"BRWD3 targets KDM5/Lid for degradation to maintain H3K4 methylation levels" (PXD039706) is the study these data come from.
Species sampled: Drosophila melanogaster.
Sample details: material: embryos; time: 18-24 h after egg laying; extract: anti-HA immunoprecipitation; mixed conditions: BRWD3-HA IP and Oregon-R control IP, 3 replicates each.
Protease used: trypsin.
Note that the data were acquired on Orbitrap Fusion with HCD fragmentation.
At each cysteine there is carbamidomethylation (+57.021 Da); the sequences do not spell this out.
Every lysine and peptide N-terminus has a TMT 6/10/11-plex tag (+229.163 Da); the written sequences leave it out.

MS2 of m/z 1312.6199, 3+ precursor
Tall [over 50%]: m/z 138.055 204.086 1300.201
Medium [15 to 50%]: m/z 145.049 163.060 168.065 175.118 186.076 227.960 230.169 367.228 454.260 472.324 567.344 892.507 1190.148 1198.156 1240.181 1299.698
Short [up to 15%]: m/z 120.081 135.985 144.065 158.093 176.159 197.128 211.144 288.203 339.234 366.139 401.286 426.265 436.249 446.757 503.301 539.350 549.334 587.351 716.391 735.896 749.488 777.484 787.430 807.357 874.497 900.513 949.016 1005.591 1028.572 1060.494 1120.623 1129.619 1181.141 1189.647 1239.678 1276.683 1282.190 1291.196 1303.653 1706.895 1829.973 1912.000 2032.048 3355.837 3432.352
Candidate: HSLPIDLN[Glycan:HexNAc2Hex7]FTQLAEDALLR - strong
Precursor error: -0.4 ppm | Intensity explained: 77% | Protein match: Female sterile (1) M3 (fs(1)M3, Q9W451) | Residues: 1210-1228 | Taxon: Drosophila melanogaster | Observed mass: 3934.838 Da
Ion assignments: 120.08 is F immonium, 138.06 is HexNAc fragment, 144.07 is HexNAc fragment, 158.09 is y1-NH3, 168.07 is HexNAc-2H2O, 175.12 is y1, 186.08 is HexNAc-H2O, 204.09 is HexNAc, 211.14 is int. LP, 230.17 is whole tag, 288.20 is y2, 339.23 is a1, 366.14 is HexHexNAc, 367.23 is b1, 401.29 is y3, 426.27 is a2, 436.25 is b2-H2O, 446.76 is b6 2+, 454.26 is b2, 472.32 is y4, 503.30 is b7 2+, 539.35 is a3, 549.33 is b3-H2O, 567.34 is b3, 587.35 is y5, 716.39 is y6, 749.49 is a5, 777.48 is b5, 787.43 is y7, 874.50 is b6-H2O, 892.51 is b6, 900.51 is y8, 1005.59 is b7, 1028.57 is y9, 1129.62 is y10, 1198.16 is Y0 2+, 1276.68 is y11, 1299.70 is Y1 2+, 1300.20 is Y1 2+ iso1